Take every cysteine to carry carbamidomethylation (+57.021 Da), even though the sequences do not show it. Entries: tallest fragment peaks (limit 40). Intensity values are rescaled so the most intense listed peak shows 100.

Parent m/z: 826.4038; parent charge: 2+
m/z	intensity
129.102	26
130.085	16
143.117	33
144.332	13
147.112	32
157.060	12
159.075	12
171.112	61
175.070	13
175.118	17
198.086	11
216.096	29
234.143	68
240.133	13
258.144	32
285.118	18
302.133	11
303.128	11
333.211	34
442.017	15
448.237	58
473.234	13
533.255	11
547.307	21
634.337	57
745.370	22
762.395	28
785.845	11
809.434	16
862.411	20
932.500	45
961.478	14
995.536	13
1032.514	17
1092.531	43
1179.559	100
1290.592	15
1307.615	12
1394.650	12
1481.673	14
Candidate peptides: {"VASSQSCGLQSVDVSK": "confident"}
PTMs: only the fixed ones; Elemental formula: C66H114N20O27S; Error: +2.9 ppm; Explained intensity: 86%; Bond coverage: 13 of 15; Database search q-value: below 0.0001
Interpreted peaks: 129.10 y1-H2O, 130.09 y1-NH3, 143.12 a2, 147.11 y1, 157.06 SS-H2O internal, 159.08 AS internal, 171.11 b2, 175.07 SS internal, 198.09 SQ-H2O internal, 216.10 SQ internal, 234.14 y2, 240.13 b3-H2O, 258.14 b3, 285.12 SSQ-H2O internal, 302.13 SVD internal, 303.13 SSQ internal, 333.21 y3, 448.24 y4, 473.23 b5, 547.31 y5, 634.34 y6, 745.37 y7-NH3, 762.40 y7, 932.50 y9, 1092.53 y10, 1179.56 y11, 1290.59 y12-NH3, 1307.62 y12, 1394.65 y13, 1481.67 y14

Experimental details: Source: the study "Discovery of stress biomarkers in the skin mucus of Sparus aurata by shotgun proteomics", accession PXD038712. The sample analysed here came from Sparus aurata. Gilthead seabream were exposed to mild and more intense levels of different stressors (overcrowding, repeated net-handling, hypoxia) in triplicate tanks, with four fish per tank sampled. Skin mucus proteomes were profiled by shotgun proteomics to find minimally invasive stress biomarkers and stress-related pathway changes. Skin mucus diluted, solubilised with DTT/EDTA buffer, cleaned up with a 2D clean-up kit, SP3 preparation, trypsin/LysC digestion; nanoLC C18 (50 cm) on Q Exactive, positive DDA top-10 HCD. Sample conditions: material: skin mucus; treatment: repeated net-handling. Peptides were produced with trypsin as the protease. Spectra from Q Exactive.